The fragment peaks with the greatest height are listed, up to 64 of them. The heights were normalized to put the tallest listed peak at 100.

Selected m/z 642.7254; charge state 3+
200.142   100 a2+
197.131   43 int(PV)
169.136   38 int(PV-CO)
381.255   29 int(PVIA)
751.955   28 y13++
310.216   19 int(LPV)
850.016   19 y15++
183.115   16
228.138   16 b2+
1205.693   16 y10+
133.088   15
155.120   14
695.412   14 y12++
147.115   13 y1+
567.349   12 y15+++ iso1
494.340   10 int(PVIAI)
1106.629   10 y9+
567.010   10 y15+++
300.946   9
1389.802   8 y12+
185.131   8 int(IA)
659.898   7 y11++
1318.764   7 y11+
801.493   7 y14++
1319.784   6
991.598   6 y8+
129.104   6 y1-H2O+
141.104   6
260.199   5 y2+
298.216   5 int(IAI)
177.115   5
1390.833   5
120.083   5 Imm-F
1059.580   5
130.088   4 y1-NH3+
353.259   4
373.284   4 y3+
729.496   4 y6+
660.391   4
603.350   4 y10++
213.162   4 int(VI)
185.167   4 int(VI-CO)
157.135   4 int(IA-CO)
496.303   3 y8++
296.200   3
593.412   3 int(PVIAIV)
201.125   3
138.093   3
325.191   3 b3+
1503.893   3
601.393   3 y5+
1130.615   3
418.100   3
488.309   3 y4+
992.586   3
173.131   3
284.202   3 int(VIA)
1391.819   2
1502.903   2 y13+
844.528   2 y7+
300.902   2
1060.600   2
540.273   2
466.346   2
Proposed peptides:
1) NLPVIAIVDFDKLDLIK - 99%
Modifications: none
Molecular formula: C91H152N20O25
Precursor error: +15.9 ppm
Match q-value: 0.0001
Order taken from the database: N1-L2

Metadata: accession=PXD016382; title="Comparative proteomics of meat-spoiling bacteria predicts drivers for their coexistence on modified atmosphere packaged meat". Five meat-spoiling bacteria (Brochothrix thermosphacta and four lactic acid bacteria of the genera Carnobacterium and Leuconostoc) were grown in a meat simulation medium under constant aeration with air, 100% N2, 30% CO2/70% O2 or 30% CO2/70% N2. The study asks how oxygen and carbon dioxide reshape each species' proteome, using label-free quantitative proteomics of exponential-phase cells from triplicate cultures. The enzyme used for digestion was trypsin. Note that the data were acquired on Q Exactive HF-X with HCD fragmentation.